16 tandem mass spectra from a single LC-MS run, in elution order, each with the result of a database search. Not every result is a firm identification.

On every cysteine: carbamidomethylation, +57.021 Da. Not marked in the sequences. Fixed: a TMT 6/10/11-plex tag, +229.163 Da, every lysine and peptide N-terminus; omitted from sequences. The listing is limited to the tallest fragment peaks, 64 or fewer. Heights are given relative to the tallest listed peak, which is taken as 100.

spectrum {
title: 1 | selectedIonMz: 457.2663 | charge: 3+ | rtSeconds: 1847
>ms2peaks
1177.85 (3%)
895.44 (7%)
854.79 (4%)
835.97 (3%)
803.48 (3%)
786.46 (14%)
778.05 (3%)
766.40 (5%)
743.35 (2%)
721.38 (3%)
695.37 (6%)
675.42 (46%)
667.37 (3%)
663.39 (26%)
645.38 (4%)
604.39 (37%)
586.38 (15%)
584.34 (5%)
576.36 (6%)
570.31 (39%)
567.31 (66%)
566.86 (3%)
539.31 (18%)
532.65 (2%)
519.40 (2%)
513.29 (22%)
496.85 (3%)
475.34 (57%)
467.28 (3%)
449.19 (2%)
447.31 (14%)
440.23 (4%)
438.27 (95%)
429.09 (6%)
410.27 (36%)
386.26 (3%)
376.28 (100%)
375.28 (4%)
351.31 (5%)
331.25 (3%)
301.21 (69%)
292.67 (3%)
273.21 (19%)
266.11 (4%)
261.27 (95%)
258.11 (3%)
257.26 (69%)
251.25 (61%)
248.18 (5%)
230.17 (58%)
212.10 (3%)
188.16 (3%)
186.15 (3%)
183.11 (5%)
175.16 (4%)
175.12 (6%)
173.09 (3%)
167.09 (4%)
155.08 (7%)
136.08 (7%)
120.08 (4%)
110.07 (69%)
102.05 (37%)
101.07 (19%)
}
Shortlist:
* AHEQAEVK 99%
Chemical formula: C54[13C]8H102N14[15N]2O18
Precursor error: +0.3 ppm
Backbone bonds with an ion: 7 of 7
From protein: Dynein heavy chain, axonemal (MGAL_10B089675, A0A8B6FDU3)
Protein positions: 894-901
Order taken from the database: none
Explained peaks: y1 at 376.28, b2 at 438.27, Imm-H at 110.07, b1 at 301.21, b3 at 567.31, tag ion at 230.17, y2 at 475.34, y4 at 675.42, y3 at 604.39, Imm-E at 102.05, a2 at 410.27, a1 at 273.21, Imm-Q at 101.07, a3 at 539.31, y3-H2O at 586.38, y5-NH3 at 786.46, b6 at 895.44, b4 at 695.37, b5 at 766.40, y5 at 803.48, a4 at 667.37, int. EQ at 258.11

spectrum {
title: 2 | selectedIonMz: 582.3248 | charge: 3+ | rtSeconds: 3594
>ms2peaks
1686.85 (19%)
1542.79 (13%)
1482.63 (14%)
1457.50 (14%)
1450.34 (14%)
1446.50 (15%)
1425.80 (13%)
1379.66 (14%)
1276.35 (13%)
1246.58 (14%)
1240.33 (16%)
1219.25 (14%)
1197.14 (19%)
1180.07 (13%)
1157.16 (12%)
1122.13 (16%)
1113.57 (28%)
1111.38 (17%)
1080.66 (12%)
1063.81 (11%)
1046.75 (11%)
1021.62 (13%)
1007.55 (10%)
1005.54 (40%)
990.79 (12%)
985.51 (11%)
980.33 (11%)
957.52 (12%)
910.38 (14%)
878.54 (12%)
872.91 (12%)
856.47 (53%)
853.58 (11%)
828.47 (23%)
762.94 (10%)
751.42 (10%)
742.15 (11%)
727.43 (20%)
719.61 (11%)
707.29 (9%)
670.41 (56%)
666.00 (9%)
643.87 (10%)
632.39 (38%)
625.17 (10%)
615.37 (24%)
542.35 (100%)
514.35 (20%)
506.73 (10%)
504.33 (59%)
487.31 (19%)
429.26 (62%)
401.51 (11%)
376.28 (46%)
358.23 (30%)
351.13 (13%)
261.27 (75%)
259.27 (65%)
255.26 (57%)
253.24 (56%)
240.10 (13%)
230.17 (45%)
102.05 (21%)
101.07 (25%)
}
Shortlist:
* QALQGEEQQQK 99%
Chemical formula: C68[13C]8H127N19[15N]2O25
Precursor error: +0.3 ppm
Backbone bonds with an ion: 10 of 10
Order taken from the database: none
Explained peaks: b3 at 542.35, b2 at 429.26, y2 at 504.33, b4 at 670.41, b6 at 856.47, y1 at 376.28, tag ion at 230.17, y3 at 632.39, b1 at 358.23, b8 at 1113.57, Imm-Q at 101.07, y3-NH3 at 615.37, a6 at 828.47, Imm-E at 102.05, b5 at 727.43, a3 at 514.35, y2-NH3 at 487.31, a7 at 957.52, b7 at 985.51

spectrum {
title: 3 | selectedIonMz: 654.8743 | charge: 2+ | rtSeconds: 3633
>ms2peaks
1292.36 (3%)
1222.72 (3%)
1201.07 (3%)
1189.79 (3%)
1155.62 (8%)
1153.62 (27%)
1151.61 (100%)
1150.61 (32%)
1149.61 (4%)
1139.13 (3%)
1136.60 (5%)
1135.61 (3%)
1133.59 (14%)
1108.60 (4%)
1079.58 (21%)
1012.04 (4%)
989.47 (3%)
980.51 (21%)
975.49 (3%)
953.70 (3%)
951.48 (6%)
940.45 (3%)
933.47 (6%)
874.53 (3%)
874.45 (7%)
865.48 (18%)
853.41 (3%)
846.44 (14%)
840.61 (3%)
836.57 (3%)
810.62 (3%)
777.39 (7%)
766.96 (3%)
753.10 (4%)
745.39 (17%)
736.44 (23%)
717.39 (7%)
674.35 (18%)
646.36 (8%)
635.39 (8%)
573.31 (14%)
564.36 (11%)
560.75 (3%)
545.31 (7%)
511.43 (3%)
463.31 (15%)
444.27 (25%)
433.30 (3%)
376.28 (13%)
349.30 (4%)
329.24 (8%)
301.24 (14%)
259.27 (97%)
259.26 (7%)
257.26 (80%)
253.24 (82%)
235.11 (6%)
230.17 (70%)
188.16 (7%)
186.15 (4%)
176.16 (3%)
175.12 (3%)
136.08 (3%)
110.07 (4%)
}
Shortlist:
* VDETATSK 99%
Chemical formula: C50[13C]8H99N11[15N]2O20
Precursor error: +0.2 ppm
Backbone bonds with an ion: 7 of 7
From protein: Uncharacterized protein (MGAL_10B038214, A0A8B6CNY4)
Protein positions: 454-461
Order taken from the database: none
Explained peaks: tag ion at 230.17, b2 at 444.27, y5 at 736.44, y7 at 980.51, y6 at 865.48, b4 at 674.35, b5 at 745.39, y2 at 463.31, a1 at 301.24, b3 at 573.31, b6 at 846.44, y1 at 376.28, y3 at 564.36, b1 at 329.24, y4 at 635.39, prec-NH3²⁺ at 646.36, a3 at 545.31, a5 at 717.39, b7 at 933.47

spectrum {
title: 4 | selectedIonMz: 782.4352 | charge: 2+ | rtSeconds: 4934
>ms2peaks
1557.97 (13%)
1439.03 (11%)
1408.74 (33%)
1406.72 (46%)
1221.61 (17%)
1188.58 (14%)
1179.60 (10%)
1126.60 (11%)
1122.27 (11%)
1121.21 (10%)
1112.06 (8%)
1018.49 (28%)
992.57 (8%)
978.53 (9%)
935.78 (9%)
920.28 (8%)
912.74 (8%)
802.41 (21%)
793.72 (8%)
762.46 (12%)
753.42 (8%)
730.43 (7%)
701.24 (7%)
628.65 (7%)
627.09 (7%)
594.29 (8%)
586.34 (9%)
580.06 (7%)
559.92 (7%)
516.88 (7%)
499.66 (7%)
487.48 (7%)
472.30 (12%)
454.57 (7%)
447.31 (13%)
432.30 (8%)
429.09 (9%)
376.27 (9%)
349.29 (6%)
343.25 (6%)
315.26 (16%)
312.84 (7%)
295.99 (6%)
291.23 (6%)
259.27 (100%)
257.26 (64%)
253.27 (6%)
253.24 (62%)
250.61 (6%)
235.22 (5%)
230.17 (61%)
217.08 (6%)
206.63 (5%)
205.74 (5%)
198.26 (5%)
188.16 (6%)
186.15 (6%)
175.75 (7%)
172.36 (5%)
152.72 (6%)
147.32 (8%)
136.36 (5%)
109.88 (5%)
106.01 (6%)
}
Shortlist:
* IENTDSEVAK 99%
Chemical formula: C61[13C]8H116N14[15N]2O24
Precursor error: +0.1 ppm
Backbone bonds with an ion: 7 of 9
From protein: Protein kinase domain-containing protein (MGAL_10B061119, A0A8B6EB92)
Protein positions: 831-840
Order taken from the database: T4-D5, S6-E7
Explained peaks: tag ion at 230.17, b7 at 1018.49, b5 at 802.41, y9 at 1221.61, a1 at 315.26, b9 at 1188.58, y2 at 447.31, b2 at 472.30, y5 at 762.46, b3 at 586.34, y1 at 376.27, y7 at 978.53, b1 at 343.25

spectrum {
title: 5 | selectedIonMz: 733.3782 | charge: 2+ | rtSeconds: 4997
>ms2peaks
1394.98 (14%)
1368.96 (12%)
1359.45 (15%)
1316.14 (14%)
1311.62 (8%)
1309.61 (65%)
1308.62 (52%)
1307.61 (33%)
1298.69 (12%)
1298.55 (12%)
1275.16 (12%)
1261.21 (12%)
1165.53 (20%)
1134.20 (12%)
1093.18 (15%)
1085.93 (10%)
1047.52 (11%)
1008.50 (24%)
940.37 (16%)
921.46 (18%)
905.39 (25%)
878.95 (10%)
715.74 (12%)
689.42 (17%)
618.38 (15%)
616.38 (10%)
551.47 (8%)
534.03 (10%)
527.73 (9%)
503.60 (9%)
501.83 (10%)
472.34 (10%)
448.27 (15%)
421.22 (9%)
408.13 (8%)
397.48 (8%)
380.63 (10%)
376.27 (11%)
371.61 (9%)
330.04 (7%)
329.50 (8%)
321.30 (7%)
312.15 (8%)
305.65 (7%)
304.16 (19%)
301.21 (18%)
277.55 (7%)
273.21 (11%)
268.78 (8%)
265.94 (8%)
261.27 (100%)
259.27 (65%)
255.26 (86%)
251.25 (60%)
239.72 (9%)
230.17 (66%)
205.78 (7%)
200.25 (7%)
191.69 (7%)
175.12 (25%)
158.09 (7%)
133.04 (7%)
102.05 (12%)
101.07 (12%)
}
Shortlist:
* AFIGAQESEER 90%
Chemical formula: C60[13C]4H101N16[15N]O22
Precursor error: +0.5 ppm
Backbone bonds with an ion: 7 of 10
Order taken from the database: Q6-E9
Explained peaks: tag ion at 230.17, y1 at 175.12, y8 at 905.39, y10 at 1165.53, y2 at 304.16, b1 at 301.21, b5 at 689.42, b4 at 618.38, b2 at 448.27, Imm-E at 102.05, Imm-Q at 101.07, a1 at 273.21, y1-NH3 at 158.09

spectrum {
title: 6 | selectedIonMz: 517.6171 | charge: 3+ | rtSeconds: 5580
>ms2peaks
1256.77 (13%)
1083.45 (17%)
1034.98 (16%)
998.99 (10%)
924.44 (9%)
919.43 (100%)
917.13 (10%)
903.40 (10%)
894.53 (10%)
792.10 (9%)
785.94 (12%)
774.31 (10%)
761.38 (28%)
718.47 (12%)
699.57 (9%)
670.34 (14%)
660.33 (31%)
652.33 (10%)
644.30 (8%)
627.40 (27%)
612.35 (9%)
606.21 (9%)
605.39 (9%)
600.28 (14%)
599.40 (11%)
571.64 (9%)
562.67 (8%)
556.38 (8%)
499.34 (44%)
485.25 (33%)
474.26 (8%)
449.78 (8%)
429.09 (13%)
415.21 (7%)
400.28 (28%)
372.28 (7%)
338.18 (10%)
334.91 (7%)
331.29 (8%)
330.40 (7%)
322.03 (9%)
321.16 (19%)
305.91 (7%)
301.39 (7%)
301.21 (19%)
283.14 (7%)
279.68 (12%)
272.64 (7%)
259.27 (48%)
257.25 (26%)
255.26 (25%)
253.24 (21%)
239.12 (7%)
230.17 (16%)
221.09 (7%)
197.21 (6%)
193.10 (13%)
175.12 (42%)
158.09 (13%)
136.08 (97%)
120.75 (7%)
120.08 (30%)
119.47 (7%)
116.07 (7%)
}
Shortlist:
* AVVQYTGEVAER 99%
Chemical formula: C65[13C]4H112N17[15N]O22
Precursor error: -0.5 ppm
Backbone bonds with an ion: 8 of 11
From protein: long-chain-fatty-acid--CoA ligase (MGAL_10B048638, A0A8B6BSQ7)
Protein positions: 383-394
Order taken from the database: G7-E8, V9-E11
Explained peaks: Imm-Y at 136.08, b3 at 499.34, y1 at 175.12, y6 at 660.33, b2 at 400.28, y7 at 761.38, b4 at 627.40, b1 at 301.21, tag ion at 230.17, y1-NH3 at 158.09, a4 at 599.40, y8 at 924.44, y4 at 474.26, a2 at 372.28

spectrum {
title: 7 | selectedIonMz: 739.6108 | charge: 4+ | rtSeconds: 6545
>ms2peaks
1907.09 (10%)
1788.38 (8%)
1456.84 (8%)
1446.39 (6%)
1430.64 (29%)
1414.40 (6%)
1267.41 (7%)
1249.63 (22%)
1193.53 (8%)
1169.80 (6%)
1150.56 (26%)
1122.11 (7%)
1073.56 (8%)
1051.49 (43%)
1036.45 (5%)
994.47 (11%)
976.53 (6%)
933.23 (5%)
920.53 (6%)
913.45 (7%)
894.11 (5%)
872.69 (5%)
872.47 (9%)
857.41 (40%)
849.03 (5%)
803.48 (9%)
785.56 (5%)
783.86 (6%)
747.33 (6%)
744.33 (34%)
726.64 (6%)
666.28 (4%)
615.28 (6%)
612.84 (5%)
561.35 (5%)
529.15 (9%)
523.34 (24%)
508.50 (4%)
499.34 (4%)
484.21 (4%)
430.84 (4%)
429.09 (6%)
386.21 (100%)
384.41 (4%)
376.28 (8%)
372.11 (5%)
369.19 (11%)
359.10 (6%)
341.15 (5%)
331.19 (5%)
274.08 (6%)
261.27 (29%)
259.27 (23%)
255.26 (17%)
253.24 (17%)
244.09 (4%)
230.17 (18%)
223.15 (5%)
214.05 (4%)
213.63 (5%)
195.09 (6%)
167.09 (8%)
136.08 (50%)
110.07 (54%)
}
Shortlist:
* SIRDDNCPENYIVVGHIENDPNR 90%
Chemical formula: C121[13C]4H196N37[15N]O43S
Precursor error: -0.1 ppm
Backbone bonds with an ion: 9 of 22
From protein: Coactosin-like protein (MGAL_10B065648, A0A8B6FSW2)
Protein positions: 19-41
Order taken from the database: S1-N10, Y11-I12, N19-D20, P21-R23
Explained peaks: y3 at 386.21, Imm-H at 110.07, Imm-Y at 136.08, y9 at 1051.49, y7 at 857.41, y6 at 744.33, b10 at 1430.64, y10 at 1150.56, y11 at 1249.63, tag ion at 230.17, y8 at 994.47, y3-NH3 at 369.19, int. GH-CO at 167.09, b6-NH3 at 913.45, int. GH at 195.09, y5 at 615.28, int. PEN at 341.15, y4-NH3 at 484.21, int. EN at 244.09

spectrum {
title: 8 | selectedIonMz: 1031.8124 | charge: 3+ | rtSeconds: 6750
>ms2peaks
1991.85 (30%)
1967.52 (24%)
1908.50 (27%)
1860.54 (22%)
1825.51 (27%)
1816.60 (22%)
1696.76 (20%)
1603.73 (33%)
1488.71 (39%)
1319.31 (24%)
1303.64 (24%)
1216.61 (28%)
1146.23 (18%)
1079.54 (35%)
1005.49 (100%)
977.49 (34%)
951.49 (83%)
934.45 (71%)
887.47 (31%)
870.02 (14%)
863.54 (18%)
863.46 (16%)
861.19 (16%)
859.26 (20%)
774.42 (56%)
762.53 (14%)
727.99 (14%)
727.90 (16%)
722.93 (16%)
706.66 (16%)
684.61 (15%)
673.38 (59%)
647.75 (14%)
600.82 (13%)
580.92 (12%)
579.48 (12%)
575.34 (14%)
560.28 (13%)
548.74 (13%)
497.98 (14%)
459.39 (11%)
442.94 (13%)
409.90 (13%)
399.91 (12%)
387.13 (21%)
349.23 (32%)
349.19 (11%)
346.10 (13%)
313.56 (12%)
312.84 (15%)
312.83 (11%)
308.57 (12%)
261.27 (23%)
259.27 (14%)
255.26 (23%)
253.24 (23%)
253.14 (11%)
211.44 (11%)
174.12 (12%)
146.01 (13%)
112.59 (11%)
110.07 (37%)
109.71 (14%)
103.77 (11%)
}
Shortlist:
* SQLDTCAPCEVDGQSHQAGTAFTIDR 90%
Chemical formula: C124[13C]4H202N37[15N]O47S2
Precursor error: +0.7 ppm
Backbone bonds with an ion: 11 of 25
From protein: Uncharacterized protein (MGAL_10B054671, A0A8B6E647)
Protein positions: 976-1001
Order taken from the database: S1-D4, C9-V11, G13-Q14, A18-R26
Explained peaks: b7 at 1005.49, y9 at 951.49, b6 at 934.45, b4 at 673.38, b5 at 774.42, y14 at 1488.71, Imm-H at 110.07, y10 at 1079.54, a7 at 977.49, y15 at 1603.73, y18 at 1991.85, y11 at 1216.61, y12 at 1303.64, int. PCE at 387.13

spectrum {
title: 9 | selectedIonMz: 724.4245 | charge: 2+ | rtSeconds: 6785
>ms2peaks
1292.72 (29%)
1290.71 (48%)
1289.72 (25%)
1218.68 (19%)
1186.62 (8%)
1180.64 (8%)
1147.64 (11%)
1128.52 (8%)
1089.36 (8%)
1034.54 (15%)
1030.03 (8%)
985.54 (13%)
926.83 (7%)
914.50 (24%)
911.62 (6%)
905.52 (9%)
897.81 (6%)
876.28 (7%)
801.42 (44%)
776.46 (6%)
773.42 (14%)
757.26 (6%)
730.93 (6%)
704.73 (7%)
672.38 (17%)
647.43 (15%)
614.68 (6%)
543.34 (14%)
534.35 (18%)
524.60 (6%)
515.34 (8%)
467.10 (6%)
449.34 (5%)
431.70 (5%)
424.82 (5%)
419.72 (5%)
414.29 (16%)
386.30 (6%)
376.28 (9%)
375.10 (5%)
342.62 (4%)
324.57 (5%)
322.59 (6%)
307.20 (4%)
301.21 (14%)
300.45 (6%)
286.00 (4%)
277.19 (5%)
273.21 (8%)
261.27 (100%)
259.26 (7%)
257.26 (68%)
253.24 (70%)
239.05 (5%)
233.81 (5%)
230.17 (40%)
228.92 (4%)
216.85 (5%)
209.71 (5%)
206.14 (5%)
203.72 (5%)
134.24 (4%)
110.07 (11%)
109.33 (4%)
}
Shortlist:
* ALEEEIASK 99%
Chemical formula: C58[13C]8H112N12[15N]2O21
Precursor error: +0.6 ppm
Backbone bonds with an ion: 8 of 8
From protein: Ras GTPase-activating-like protein IQGAP1 (MGAL_10B071058, A0A8B6EJ05)
Protein positions: 1028-1036
Order taken from the database: none
Explained peaks: b5 at 801.42, tag ion at 230.17, b6 at 914.50, y3 at 534.35, b4 at 672.38, b2 at 414.29, y4 at 647.43, b1 at 301.21, a5 at 773.42, b3 at 543.34, b7 at 985.54, y8 at 1147.64, y6 at 905.52, y1 at 376.28, a1 at 273.21, a3 at 515.34, a2 at 386.30

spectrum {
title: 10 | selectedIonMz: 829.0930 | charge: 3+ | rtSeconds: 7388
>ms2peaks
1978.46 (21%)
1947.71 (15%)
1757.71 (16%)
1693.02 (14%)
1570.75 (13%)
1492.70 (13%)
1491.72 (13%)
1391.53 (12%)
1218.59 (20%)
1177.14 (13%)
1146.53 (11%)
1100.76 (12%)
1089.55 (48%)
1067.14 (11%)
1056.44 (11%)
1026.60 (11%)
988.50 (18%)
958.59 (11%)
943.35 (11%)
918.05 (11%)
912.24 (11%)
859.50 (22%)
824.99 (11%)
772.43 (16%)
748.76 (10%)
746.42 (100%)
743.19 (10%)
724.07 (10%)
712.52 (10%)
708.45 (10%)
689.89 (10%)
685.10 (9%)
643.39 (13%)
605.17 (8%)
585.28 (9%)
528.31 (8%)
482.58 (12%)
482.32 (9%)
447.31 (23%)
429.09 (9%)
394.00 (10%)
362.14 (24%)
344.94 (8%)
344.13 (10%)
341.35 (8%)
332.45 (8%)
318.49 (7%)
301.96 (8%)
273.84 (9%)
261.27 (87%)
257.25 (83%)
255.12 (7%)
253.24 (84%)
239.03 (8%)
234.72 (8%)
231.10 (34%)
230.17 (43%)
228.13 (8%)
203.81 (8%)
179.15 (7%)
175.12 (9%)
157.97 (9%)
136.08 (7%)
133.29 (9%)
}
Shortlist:
* EYDKCIETSEEAINIGR 90%
Chemical formula: C100[13C]8H175N25[15N]2O37S
Precursor error: -0.0 ppm
Backbone bonds with an ion: 7 of 16
From protein: Stress-induced-phosphoprotein 1 (MGAL_10B006565, A0A8B6HJH3)
Protein positions: 291-307
Order taken from the database: E1-K4, C5-I6, S9-E10, A12-G16
Explained peaks: y10 at 1089.55, tag ion at 230.17, y11 at 1218.59, y9 at 988.50, y7 at 772.43, y6 at 643.39, y13 at 1491.72, y1 at 175.12, Imm-Y at 136.08

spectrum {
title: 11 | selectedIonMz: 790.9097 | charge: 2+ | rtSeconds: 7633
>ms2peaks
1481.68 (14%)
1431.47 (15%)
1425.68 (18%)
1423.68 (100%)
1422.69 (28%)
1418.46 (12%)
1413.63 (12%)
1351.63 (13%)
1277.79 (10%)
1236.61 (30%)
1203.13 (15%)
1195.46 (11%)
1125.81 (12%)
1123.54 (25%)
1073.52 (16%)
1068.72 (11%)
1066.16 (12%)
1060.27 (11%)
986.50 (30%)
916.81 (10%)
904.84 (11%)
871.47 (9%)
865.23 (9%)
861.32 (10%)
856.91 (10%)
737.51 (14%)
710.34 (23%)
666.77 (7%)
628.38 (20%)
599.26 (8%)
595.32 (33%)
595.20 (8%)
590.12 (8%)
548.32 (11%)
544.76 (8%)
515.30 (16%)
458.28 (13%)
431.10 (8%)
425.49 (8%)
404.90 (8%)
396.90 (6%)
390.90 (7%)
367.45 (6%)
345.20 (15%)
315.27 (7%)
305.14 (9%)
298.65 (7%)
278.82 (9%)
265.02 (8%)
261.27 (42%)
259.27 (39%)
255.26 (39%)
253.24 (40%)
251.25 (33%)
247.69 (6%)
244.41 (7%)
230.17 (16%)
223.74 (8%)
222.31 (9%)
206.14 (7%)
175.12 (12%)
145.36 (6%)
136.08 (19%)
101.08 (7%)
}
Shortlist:
* DLGLQDDSLYGR 99%
Chemical formula: C65[13C]4H110N17[15N]O24
Precursor error: +0.2 ppm
Backbone bonds with an ion: 8 of 11
From protein: Dynein heavy chain, axonemal (MGAL_10B017921, A0A8B6F8K2)
Protein positions: 424-435
Order taken from the database: Q5-D6, L9-G11
Explained peaks: y5 at 595.32, b7 at 986.50, y11 at 1236.61, y10 at 1123.54, y6 at 710.34, b4 at 628.38, Imm-Y at 136.08, b8 at 1073.52, tag ion at 230.17, b3 at 515.30, b1 at 345.20, b2 at 458.28, y1 at 175.12, b6 at 871.47

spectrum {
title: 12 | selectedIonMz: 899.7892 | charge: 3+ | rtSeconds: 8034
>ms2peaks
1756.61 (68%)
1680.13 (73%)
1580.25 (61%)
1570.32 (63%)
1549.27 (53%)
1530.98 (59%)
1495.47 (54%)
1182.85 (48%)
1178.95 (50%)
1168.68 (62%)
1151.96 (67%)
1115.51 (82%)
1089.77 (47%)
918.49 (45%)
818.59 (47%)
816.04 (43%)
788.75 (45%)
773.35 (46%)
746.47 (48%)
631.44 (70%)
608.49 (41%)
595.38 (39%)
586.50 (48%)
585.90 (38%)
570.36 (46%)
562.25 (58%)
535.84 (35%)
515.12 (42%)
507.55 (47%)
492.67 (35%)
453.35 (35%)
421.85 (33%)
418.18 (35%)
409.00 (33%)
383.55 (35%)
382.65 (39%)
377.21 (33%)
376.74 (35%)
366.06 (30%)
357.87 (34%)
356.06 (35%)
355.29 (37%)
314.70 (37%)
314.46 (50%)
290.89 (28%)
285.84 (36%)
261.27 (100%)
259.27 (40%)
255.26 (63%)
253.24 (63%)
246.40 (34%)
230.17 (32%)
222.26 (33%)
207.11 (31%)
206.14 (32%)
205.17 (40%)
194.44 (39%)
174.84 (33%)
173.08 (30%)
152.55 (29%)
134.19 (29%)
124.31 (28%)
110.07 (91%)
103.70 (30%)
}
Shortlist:
* GCDPNVQDIEGDTALHDAIAK 90%
Chemical formula: C108[13C]8H187N29[15N]2O40S
Precursor error: -0.9 ppm
Backbone bonds with an ion: 6 of 20
Order taken from the database: G1-D3, P4-N5, V6-D8, I9-D12, T13-H16, A18-K21
Explained peaks: Imm-H at 110.07, b8 at 1115.51, y4 at 631.44, y9 at 1168.68, b3 at 562.25, y5 at 746.47, b5 at 773.35, tag ion at 230.17

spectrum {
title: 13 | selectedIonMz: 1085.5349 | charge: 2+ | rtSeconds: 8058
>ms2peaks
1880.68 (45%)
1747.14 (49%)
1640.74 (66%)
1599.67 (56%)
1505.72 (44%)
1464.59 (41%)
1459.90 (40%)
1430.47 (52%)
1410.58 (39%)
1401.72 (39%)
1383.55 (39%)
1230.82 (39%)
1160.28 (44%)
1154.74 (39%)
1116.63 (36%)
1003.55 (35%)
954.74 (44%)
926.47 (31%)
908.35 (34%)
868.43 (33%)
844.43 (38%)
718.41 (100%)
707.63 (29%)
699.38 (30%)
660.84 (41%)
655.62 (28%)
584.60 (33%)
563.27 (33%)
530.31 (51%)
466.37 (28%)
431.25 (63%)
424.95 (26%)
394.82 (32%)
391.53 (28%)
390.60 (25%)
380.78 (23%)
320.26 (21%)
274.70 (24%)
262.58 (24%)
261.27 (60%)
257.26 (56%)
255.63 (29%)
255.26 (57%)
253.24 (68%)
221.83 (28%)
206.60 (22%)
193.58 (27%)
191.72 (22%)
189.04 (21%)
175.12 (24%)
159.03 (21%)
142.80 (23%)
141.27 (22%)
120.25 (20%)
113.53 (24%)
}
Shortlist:
* NSVGQECYVADEIITSR 90%
Chemical formula: C88[13C]4H149N24[15N]O33S
Precursor error: -1.0 ppm
Backbone bonds with an ion: 6 of 16
From protein: Leucyl aminopeptidase (MGAL_10B063438, A0A8B6EFR5)
Protein positions: 322-338
Order taken from the database: N1-S2, G4-E6, C7-Y8, V9-D11, E12-S16
Explained peaks: y6 at 718.41, b2 at 431.25, b3 at 530.31, b6 at 844.43, y9 at 1003.55, y1 at 175.12

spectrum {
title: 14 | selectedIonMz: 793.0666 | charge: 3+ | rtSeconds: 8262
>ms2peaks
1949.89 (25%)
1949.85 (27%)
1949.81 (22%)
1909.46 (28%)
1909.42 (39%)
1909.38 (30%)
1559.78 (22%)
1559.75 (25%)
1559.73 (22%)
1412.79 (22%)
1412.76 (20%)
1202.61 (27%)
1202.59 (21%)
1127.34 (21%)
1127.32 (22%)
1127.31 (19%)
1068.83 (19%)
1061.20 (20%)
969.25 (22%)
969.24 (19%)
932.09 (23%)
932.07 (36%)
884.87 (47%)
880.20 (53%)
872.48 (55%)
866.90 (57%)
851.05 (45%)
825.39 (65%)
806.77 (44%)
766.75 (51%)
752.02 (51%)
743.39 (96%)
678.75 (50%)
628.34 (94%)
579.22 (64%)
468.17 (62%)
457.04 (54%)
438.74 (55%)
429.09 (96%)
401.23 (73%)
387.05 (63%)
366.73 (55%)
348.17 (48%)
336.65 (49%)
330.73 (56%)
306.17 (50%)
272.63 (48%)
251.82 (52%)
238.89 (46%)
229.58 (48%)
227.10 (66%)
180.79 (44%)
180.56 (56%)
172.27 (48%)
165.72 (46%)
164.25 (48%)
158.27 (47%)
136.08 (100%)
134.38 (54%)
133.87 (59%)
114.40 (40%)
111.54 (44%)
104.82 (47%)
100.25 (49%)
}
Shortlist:
* GNIDNYSVDSEVNIPEVQR 60%
Explained peaks: Imm-Y at 136.08, b5 at 743.39, y5 at 628.34, b2 at 401.23

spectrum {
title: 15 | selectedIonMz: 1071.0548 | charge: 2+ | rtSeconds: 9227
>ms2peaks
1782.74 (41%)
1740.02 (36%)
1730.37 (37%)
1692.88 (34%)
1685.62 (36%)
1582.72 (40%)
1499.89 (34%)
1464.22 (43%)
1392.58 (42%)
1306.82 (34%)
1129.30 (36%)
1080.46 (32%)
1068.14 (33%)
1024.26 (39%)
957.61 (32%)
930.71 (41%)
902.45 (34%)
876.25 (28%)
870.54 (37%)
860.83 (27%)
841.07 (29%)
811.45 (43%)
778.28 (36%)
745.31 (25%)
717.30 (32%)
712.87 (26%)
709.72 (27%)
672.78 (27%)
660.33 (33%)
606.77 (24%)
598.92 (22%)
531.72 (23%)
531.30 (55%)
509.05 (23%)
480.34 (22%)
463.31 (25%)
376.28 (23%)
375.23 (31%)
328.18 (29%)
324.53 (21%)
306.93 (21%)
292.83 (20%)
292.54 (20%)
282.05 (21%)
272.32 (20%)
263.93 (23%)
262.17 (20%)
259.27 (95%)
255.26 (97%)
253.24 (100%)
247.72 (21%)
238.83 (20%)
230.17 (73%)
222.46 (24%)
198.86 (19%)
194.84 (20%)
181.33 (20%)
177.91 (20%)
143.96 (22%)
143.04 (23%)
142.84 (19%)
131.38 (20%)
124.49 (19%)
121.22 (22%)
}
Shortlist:
* TAEELDAELEAYNSK 90%
Chemical formula: C87[13C]8H151N19[15N]2O34
Precursor error: +0.4 ppm
Backbone bonds with an ion: 5 of 14
From protein: THO complex subunit 4 (MGAL_10B069846, A0A8B6CH34)
Protein positions: 272-286
Order taken from the database: T1-E3, L5-E10, A11-N13
Explained peaks: tag ion at 230.17, b3 at 531.30, y5 at 811.45, b4 at 660.33, y2 at 463.31, y1 at 376.28

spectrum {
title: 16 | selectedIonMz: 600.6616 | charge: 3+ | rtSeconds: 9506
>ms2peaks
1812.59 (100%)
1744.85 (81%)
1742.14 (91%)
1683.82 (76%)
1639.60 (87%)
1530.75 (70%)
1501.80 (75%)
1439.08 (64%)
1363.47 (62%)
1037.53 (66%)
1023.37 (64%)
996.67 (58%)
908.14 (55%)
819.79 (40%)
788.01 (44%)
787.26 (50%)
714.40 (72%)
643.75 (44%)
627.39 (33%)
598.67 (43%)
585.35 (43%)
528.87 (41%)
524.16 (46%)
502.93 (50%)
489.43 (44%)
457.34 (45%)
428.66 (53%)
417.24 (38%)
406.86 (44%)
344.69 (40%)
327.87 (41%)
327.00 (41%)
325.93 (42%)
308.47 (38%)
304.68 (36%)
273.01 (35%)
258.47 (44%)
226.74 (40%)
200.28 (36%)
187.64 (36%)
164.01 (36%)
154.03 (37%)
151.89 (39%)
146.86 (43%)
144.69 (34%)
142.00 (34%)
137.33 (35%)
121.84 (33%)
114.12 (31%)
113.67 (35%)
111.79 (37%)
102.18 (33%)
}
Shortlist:
* GGLQEVAEQLEIER 60%
Explained peaks: b5 at 714.40, b4 at 585.35, y3 at 417.24

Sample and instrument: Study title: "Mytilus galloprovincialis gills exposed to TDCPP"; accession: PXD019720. The sample was prepared from Mytilus galloprovincialis. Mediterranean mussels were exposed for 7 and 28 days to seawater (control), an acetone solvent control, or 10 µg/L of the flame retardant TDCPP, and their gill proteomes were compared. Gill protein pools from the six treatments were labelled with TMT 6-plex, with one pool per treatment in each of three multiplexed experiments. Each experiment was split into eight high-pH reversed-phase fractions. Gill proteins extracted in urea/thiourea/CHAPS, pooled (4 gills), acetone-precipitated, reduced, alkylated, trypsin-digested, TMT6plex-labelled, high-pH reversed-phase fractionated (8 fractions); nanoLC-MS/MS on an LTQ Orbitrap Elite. Sample conditions: run type: fraction series; material: gills; mixed conditions: control, solvent control (acetone) and TDCPP 10 µg/L at 7 and 28 days; extract: high pH reversed-phase peptide fraction; fraction: fraction 2. The proteins underwent trypsin digestion. What were the spectra measured on? LTQ Orbitrap Elite.